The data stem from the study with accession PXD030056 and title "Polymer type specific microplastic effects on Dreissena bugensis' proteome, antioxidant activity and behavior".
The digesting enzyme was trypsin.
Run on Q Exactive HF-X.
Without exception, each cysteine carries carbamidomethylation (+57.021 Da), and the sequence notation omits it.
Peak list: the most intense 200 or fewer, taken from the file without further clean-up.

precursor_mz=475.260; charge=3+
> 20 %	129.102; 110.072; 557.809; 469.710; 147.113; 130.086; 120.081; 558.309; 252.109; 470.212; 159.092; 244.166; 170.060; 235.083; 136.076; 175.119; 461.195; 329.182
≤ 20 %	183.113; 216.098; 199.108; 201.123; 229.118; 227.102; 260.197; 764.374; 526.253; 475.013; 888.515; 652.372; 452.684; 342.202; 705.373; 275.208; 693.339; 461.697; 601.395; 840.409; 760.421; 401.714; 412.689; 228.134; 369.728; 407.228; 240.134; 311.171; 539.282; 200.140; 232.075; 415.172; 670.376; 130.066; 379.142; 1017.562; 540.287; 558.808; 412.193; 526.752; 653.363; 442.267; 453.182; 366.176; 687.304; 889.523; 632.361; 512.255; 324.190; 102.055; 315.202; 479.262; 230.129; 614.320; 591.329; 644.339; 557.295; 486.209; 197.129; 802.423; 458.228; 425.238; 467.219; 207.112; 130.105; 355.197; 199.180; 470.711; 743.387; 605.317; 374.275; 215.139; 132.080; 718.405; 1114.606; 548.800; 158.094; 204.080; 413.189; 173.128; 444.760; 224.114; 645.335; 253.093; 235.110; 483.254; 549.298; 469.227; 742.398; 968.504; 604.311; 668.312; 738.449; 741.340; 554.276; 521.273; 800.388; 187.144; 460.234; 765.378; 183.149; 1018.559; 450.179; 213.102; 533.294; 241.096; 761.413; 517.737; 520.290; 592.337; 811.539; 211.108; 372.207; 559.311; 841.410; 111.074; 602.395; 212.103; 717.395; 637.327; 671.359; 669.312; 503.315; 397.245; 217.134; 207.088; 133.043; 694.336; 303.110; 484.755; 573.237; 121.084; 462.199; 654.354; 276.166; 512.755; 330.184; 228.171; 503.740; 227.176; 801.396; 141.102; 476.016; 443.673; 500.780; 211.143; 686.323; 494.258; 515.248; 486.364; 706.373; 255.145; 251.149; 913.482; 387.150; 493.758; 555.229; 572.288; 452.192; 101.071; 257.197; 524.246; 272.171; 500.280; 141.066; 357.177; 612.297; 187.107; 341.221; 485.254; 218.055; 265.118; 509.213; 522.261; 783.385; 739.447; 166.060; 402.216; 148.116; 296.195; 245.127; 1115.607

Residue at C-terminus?
K = lysine.

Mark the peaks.
147.113 y1
260.197 y2
187.144 y3++
486.364 y4
601.395 y5
738.449 y6
369.728 y6++
252.109 b2
415.172 b3
486.209 b4
573.237 b5
686.323 b6
412.193 b7++
469.710 b8++
526.253 b9++
129.102 y1-H2O
130.086 y1-NH3
235.083 b2-NH3
555.229 b5-H2O
668.312 b6-H2O
461.195 b8-NH3++
517.737 b9-NH3++
224.114 a2
366.176 internal-LHD
479.262 internal-LHDL
110.072 H immonium
136.076 Y immonium
111.074 H immonium isotope
130.105 y1-H2O isotope
148.116 y1 isotope
461.697 b8-NH3++ isotope
462.199 b8-NH3++ 2nd isotope
470.212 b8++ isotope
470.711 b8++ 2nd isotope
526.752 b9++ isotope
602.395 y5 isotope
669.312 b6-H2O isotope
739.447 y6 isotope

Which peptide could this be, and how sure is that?
NHYASLHDLIIK
Confidence: very high
Further peaks fit a co-eluting peptide: EVLTNLIPEKQEEVKK, 4+, precursor 475.02. Ions: b2 229.118, y2 275.208, b3 342.202, y3 374.275, y4 503.315, b5 557.295, y5 632.361, b6 670.376, y6 760.421, y7 888.515, y8 1017.562, y9 1114.606